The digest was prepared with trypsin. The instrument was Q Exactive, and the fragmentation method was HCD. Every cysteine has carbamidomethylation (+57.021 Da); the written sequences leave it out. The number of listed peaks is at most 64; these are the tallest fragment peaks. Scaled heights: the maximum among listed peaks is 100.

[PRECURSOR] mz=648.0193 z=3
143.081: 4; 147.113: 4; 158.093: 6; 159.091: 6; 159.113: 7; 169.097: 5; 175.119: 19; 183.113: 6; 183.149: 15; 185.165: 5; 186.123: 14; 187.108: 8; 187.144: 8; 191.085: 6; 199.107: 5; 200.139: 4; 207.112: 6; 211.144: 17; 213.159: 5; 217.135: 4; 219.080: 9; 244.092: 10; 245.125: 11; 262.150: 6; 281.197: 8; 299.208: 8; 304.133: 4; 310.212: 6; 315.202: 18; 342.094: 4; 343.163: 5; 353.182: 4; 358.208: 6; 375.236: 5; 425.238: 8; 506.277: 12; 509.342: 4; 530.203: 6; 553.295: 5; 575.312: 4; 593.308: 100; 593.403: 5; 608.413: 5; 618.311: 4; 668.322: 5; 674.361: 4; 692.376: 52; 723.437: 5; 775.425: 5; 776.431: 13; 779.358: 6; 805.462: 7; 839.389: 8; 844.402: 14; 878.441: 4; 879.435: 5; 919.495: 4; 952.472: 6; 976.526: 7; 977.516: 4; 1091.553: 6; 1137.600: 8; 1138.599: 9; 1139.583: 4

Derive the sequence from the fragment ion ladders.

The precursor at m/z 648.0193 with charge 3+ has a neutral mass of 1941.036 Da.

The y ions, taken from the C-terminus, build up from water plus a proton (19.018):
y1 175.119: +156.101 = R
y2 262.150: +87.031 = S
y3 375.236: +113.086 = L/I
y4 506.277: +131.041 = M
y5 593.308: +87.031 = S
y6 692.376: +99.068 = V
y7 805.462: +113.086 = L/I
y8 919.495: +114.033 = N
y9 976.526: +57.031 = G
y10 1091.553: +115.027 = D
From the last y ion up to MH+: 850.49 = a gap of unknown composition

b-ion ladder, read starting at the N-terminus, from a single proton (1.007):
b2 186.123: +185.116 = a gap that may be G + K (this step gives no order)
b3 299.208: +113.085 = L/I
b5 509.342: +210.134 = a gap that may be L/I + P (this step gives no order)
b6 608.413: +99.071 = V
b7 723.437: +115.024 = D
b ion 1137.600: +414.163 = a gap of unknown composition

Across the two ladders, b 723.437 to the complement of y 1091.553: 128.06 = Q

Sequence with mass gaps: [gap 185.116]L[gap 210.134]VDQDGNLVSMLSR. Each L may be isoleucine.

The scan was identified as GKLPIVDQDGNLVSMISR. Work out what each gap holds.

185.116 = GK (calculated 185.116)
210.134 = PI (calculated 210.137)
Total: 1941.035 Da calculated, 1941.036 Da from the precursor.

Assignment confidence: confident
Peak assignments:
158.093,y1-NH3
159.113,internal-VS-CO
169.097,b2-NH3
175.119,y1
183.149,internal-LP-CO
185.165,internal-IV-CO
186.123,b2
187.108,internal-VS
191.085,internal-SM-CO
211.144,internal-LP
213.159,internal-IV
219.080,internal-SM
244.092,internal-DQ
245.125,y2-NH3
262.150,y2
281.197,b3-H2O
299.208,b3
310.212,internal-PIV
343.163,internal-VDQ
358.208,y3-NH3
375.236,y3
425.238,internal-PIVD
506.277,y4
509.342,b5
553.295,internal-PIVDQ
593.308,y5
608.413,b6
668.322,internal-PIVDQD
674.361,y6-H2O
692.376,y6
723.437,b7
805.462,y7
919.495,y8
976.526,y9
1091.553,y10
1137.600,b11
1138.599,b11 iso1